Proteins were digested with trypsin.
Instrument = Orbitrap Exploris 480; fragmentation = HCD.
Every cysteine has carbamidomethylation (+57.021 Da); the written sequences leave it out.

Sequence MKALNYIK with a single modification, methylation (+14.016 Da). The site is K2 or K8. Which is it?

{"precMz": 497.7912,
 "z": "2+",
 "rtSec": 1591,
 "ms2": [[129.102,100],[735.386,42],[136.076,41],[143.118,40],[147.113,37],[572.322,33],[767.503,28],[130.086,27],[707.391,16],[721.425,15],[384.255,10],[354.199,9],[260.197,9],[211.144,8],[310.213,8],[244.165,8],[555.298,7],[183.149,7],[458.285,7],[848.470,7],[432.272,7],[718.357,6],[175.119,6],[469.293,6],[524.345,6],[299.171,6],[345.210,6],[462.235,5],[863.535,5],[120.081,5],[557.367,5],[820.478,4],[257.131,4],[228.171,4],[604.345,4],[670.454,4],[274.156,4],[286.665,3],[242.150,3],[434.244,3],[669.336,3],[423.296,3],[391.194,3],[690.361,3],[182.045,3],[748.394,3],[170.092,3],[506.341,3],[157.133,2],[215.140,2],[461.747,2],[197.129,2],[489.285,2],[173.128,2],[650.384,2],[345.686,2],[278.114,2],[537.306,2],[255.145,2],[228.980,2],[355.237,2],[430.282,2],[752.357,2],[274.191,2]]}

Result: site K2, MK(+14.02)ALNYIK. It is K2, and not K8, that fits y1 at 147.113, b5 at 572.322 and b6 at 735.386.

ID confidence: 0.90
Fragment assignments: 129.102 (y1-H2O); 130.086 (y1-NH3); 136.076 (Y immonium); 147.113 (y1); 257.131 (b2-NH3); 260.197 (y2); 274.156 (b2); 278.114 (internal-NY); 286.665 (b5^2); 299.171 (internal-ALN); 391.194 (internal-LNY); 430.282 (a4); 432.272 (y7^2); 458.285 (b4); 462.235 (internal-ALNY); 537.306 (y4); 555.298 (b5-NH3); 572.322 (b5); 650.384 (y5); 707.391 (a6); 718.357 (b6-NH3); 721.425 (y6); 735.386 (b6); 820.478 (a7); 848.470 (b7); 863.535 (y7)